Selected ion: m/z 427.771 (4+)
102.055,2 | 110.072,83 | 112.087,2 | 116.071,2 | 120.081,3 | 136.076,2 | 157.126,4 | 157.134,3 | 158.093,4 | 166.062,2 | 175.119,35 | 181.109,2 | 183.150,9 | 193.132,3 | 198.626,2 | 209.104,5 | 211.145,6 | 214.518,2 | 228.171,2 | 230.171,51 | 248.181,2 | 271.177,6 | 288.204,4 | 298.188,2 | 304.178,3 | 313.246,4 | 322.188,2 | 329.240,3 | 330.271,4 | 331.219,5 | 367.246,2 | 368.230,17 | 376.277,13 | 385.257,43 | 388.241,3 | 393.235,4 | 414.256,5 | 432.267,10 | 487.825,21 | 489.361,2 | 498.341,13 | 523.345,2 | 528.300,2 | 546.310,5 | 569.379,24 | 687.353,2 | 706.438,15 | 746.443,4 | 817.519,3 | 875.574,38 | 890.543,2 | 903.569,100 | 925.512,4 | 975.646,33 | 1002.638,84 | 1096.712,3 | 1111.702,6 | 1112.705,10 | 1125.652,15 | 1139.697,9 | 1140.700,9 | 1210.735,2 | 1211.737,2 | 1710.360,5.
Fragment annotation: 175.119 -> y1, 288.204 -> y2, 385.257 -> y3, 193.132 -> y3^2+, 498.341 -> y4, 569.379 -> y5, 706.438 -> y6, 331.219 -> b1, 432.267 -> b2, 546.310 -> b3, 903.569 -> b4, 1002.638 -> b5, 1139.697 -> b6, 1210.735 -> b7, 158.093 -> y1-17, 271.177 -> y2-17, 367.246 -> y3-18, 368.230 -> y3-17, 414.256 -> b2-18, 528.300 -> b3-18, 875.574 -> a4, 1111.702 -> a6, 181.109 -> int HA-28, 183.150 -> int IP-28, 209.104 -> int HA, 211.145 -> int IP, 322.188 -> int HAI, 110.072 -> immonium H, 112.087 -> immonium R-17, 230.171 -> whole tag, 1140.700 -> b6 13C, 1211.737 -> b7 13C
Leading candidate: (+229.16)-TTNK(+229.16)VHAIPLR
Confidence: firm, 99%
Lower-ranked matches: nothing close
Chemical formula: C71[13C]8H136N20[15N]2O19
Monoisotopic mass: 1707.0561 Da
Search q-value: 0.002
Observed mass: 1707.055 Da
Peptide ends: one end was not made by the enzyme
Order not fixed by the main ion series: none

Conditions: Material from Homo sapiens was analysed. Tryptic digestion, TMT 10-plex labelling of eight samples, pooling, basic reversed-phase HPLC into 12 fractions; each fraction analysed directly for proteome and after phosphopeptide enrichment; HCD on Q Exactive HF-X; MaxQuant/Andromeda peak lists. Sample conditions: strain: iPSC line with NKX2-1 GFP and SFTPC tdTomato reporters; material: iPSC-derived alveolar epithelial type 2 cells; genotype: doxycycline-inducible KRAS G12D in AAVS1; extract: whole proteome; tmt mix: doxycycline vs vehicle. Digestion enzyme: trypsin. Which instrument? Q Exactive HF-X. Fragment peaks have been charge-reduced to 1+ wherever their charge could be determined.